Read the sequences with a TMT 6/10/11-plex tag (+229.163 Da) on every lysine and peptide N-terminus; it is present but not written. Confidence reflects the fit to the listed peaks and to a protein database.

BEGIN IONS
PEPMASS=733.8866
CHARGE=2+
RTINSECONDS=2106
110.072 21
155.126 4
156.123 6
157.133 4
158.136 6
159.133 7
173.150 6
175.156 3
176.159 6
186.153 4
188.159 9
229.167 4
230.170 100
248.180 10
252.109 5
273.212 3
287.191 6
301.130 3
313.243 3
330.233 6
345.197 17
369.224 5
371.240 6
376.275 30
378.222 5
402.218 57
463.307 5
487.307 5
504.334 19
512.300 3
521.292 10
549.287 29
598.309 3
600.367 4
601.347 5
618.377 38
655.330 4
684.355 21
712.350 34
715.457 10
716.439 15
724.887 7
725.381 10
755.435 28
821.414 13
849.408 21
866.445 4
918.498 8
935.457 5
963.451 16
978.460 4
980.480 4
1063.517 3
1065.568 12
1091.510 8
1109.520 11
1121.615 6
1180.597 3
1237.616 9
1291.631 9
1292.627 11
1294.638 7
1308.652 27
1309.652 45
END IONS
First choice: GDFYHNQK - 99%
PTMs: only the fixed ones
Calculated mass: 1465.7720 Da
Error: -9.1 ppm
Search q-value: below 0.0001
Protein match: Protein phosphatase 1 regulatory subunit 3A (PPP1R3A, A0A5F5Q4B8)
Protein's organism: Equus caballus
Observed mass: 1465.759 Da
Matched peaks: 376.275 = y1; 504.334 = y2; 618.377 = y3; 755.435 = y4; 378.222 = y4^2; 918.498 = y5; 1065.568 = y6; 1180.597 = y7; 287.191 = b1; 402.218 = b2; 549.287 = b3; 712.350 = b4; 849.408 = b5; 963.451 = b6; 1091.510 = b7; 487.307 = y2-NH3; 600.367 = y3-H2O; 601.347 = y3-NH3; 521.292 = a3; 684.355 = a4; 821.414 = a5; 935.457 = a6; 1063.517 = a7; 724.887 = precursor-H2O^2; 725.381 = precursor-NH3^2; 252.109 = HN internal; 301.130 = YH internal; 110.072 = imm(H); 230.170 = intact tag

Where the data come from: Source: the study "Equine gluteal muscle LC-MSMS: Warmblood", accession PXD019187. Organism(s): Equus caballus. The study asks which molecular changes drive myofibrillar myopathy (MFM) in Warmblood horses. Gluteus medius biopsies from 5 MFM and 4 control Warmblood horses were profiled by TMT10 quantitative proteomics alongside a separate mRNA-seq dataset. Protein cleavage by trypsin. The measurements were made on Q Exactive HF.